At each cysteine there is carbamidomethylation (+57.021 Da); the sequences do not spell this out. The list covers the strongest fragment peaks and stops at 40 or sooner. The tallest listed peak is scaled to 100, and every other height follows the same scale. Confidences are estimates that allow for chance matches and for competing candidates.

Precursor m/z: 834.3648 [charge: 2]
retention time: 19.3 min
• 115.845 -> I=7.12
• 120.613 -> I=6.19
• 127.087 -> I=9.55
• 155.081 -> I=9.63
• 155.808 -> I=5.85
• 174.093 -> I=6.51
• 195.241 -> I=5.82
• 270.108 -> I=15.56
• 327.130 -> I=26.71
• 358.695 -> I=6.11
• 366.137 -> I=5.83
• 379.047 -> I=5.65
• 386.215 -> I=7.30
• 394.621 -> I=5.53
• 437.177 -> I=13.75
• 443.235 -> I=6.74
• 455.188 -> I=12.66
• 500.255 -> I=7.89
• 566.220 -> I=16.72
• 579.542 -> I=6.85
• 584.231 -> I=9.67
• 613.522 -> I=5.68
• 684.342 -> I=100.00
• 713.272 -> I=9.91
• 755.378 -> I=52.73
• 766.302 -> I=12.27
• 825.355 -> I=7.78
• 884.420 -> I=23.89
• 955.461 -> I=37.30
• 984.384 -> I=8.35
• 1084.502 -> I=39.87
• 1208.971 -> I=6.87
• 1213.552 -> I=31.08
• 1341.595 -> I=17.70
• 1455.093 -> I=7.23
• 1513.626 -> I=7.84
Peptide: GPGDGAEEAEAPSGGPGGR
Match probability: 0.99
Precursor error: -2.0 ppm | Cleavages seen: 11 of 18 | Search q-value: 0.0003 | Measured neutral mass: 1666.715 Da | Stretches of unproven order: G1-P2, G3-D4, G5-A6, P12-S13, P16-R19
Interpreted peaks: [(127.087, "a2"), (155.081, "b2"), (270.108, "internal PGD"), (327.130, "b4"), (366.137, "b5-H2O"), (386.215, "y4"), (437.177, "b6-H2O"), (443.235, "y5"), (455.188, "b6"), (500.255, "y6"), (566.220, "b7-H2O"), (584.231, "b7"), (684.342, "y8"), (713.272, "b8"), (755.378, "y9"), (766.302, "b9-H2O"), (825.355, "prec-H2O++"), (884.420, "y10"), (955.461, "y11"), (984.384, "b11"), (1084.502, "y12"), (1213.552, "y13"), (1341.595, "y15")]

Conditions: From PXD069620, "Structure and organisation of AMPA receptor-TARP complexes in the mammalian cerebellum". The biological material was derived from Sus scrofa domesticus. Recorded for this sample: material: cerebellar synaptosome AMPA receptor complexes; treatment: GluA4 nanobody (Nb74) pull-down. Proteins were proteolysed with trypsin. Peptides were fragmented with HCD and the spectra were recorded on Q Exactive Plus.